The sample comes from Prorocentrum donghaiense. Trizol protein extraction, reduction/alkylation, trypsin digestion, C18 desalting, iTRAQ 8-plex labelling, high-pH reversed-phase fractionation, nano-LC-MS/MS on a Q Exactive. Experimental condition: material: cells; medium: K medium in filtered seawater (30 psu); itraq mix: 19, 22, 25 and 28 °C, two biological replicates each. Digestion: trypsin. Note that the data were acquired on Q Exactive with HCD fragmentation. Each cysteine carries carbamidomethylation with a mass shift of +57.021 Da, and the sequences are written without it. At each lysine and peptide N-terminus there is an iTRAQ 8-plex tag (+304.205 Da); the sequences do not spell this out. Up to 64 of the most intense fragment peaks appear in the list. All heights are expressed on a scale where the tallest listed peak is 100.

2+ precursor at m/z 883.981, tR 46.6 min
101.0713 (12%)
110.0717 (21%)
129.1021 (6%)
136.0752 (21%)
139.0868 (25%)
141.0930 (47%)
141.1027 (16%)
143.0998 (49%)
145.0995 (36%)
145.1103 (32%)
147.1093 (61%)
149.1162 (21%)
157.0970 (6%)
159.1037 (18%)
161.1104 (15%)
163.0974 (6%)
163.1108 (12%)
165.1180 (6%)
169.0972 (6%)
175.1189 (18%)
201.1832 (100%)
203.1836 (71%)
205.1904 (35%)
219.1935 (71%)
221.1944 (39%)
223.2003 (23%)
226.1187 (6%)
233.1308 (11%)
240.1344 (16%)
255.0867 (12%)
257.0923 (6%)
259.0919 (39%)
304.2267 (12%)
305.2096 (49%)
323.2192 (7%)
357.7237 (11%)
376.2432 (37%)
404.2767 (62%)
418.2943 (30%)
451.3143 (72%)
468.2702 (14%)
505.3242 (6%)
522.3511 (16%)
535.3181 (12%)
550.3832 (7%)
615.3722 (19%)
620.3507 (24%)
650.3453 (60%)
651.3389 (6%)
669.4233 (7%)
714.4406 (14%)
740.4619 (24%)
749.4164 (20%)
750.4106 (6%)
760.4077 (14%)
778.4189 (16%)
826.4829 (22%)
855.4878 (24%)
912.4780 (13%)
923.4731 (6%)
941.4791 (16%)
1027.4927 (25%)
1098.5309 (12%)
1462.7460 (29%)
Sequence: VMDVYN[+0.9840]AFAK
Probability correct: 0.99
Runners-up: none in contention
Molecular formula: C67[13C]14H127N17[15N]2O22S
Monoisotopic mass: 1765.9534 Da
Share of listed intensity explained: 27%
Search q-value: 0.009
Protein: Peridinin-chlorophyll a-binding protein (PCP, A0A2U8YM09)
Neutral mass: 1765.947 Da
Order not fixed by the main ion series: none
What each peak is:
101.0713 (12%) unassigned
110.0717 (21%) unassigned
129.1021 (6%) unassigned
136.0752 (21%) immonium Y
139.0868 (25%) unassigned
141.0930 (47%) unassigned
141.1027 (16%) unassigned
143.0998 (49%) unassigned
145.0995 (36%) unassigned
145.1103 (32%) unassigned
147.1093 (61%) unassigned
149.1162 (21%) unassigned
157.0970 (6%) unassigned
159.1037 (18%) unassigned
161.1104 (15%) unassigned
163.0974 (6%) unassigned
163.1108 (12%) unassigned
165.1180 (6%) unassigned
169.0972 (6%) unassigned
175.1189 (18%) unassigned
201.1832 (100%) unassigned
203.1836 (71%) unassigned
205.1904 (35%) unassigned
219.1935 (71%) unassigned
221.1944 (39%) unassigned
223.2003 (23%) unassigned
226.1187 (6%) unassigned
233.1308 (11%) unassigned
240.1344 (16%) unassigned
255.0867 (12%) unassigned
257.0923 (6%) unassigned
259.0919 (39%) unassigned
304.2267 (12%) unassigned
305.2096 (49%) tag ion
323.2192 (7%) unassigned
357.7237 (11%) unassigned
376.2432 (37%) unassigned
404.2767 (62%) b1
418.2943 (30%) unassigned
451.3143 (72%) y1
468.2702 (14%) unassigned
505.3242 (6%) y2-17
522.3511 (16%) y2
535.3181 (12%) b2
550.3832 (7%) unassigned
615.3722 (19%) unassigned
620.3507 (24%) unassigned
650.3453 (60%) b3
651.3389 (6%) unassigned
669.4233 (7%) y3
714.4406 (14%) unassigned
740.4619 (24%) y4
749.4164 (20%) b4
750.4106 (6%) unassigned
760.4077 (14%) unassigned
778.4189 (16%) unassigned
826.4829 (22%) unassigned
855.4878 (24%) y5
912.4780 (13%) b5
923.4731 (6%) unassigned
941.4791 (16%) unassigned
1027.4927 (25%) b6
1098.5309 (12%) b7
1462.7460 (29%) unassigned